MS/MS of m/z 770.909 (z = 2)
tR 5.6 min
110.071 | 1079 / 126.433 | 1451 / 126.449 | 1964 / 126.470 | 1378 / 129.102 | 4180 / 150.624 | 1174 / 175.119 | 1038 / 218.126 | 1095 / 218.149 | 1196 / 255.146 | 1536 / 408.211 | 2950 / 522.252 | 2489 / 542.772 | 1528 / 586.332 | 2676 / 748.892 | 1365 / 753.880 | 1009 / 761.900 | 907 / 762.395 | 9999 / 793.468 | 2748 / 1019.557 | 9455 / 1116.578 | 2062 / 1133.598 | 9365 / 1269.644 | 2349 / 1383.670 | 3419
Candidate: NHRNPEHVTLAPR 90%
Chemical formula: C65H105N25O19
Species: Sordaria macrospora
Neutral mass: 1539.803 Da
Residues whose order the peaks leave open: N1-R3, P5-E6, H7-A11
Fragment annotation: [(110.071, "immonium H"), (175.119, "y1"), (255.146, "y2-NH3"), (408.211, "b3"), (522.252, "b4"), (761.900, "prec-H2O++"), (762.395, "prec-NH3++"), (793.468, "y7"), (1019.557, "y9"), (1116.578, "y10-NH3"), (1133.598, "y10"), (1269.644, "b11")]

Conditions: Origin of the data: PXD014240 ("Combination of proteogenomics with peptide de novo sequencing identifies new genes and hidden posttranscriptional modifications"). organism=Sordaria macrospora. Recorded for this sample: strain: R19027 (wild type); genotype: wild type; genome: PRJNA391581; material: mycelium; time: 7 days; medium: BMM liquid medium; method: trypsin digestion, pH 8. Enzyme: trypsin.